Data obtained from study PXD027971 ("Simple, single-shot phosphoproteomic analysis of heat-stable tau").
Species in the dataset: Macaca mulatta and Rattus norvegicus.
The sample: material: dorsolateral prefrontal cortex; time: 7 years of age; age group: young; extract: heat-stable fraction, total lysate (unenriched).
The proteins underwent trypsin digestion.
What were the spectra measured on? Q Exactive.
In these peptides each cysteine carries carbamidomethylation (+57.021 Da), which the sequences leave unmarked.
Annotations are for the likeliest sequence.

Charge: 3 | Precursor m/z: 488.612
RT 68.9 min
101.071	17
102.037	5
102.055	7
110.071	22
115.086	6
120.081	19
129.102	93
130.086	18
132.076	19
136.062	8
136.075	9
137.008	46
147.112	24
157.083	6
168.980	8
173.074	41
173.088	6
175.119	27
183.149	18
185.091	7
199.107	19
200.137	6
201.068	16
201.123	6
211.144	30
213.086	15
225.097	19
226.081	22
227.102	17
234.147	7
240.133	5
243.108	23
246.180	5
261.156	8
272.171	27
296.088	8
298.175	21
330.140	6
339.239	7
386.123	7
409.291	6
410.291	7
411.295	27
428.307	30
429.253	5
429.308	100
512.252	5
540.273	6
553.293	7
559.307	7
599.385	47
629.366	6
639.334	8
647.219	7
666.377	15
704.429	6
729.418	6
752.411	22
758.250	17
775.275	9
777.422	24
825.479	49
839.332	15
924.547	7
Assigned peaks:
147.112	y1 +K
261.156	y2 +N
599.385	y5 +PLK
825.479	y7 +PE
924.547	y8 +V
243.108	b2 +NQ
330.140	b3 +S
540.273	b5 +PI
129.102	y1-H2O
130.086	y1-NH3
225.097	b2-H2O
226.081	b2-NH3
298.175	internal SPI
339.239	internal PLK
101.071	immonium Q
102.055	immonium E
Best candidate: NQSPIVPEPLKNK
Chance of being right: 99%
Modifications: none
Formula: C65H110N18O20
Calculated mass: 1462.8144 Da
Intensity explained: 33%
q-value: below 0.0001
Order not shown by the fragments: N1-Q2, P4-I5, P7-E8, P9-K11